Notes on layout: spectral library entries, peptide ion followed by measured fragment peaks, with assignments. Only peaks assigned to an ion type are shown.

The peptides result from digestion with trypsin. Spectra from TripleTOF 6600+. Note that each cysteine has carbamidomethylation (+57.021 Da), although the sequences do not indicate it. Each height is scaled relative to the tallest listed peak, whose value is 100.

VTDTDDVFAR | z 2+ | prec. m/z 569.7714
173.128 76 a2
201.123 75 b2
393.228 50 y3
520.231 50 y9++
629.242 50 b6-H2O
722.339 50 y6
823.381 50 y7
920.427 50 y8-H2O
938.423 100 y8
1039.457 25 y9
Confidence in the match: near certain

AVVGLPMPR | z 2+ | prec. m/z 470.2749
143.118 52 a2
171.111 40 b2
270.182 28 b3
327.203 12 b4
385.228 8 y7++
412.295 12 a5
440.288 28 b5
500.264 10 y4
670.371 86 y6
769.441 100 y7
Confidence in the match: very likely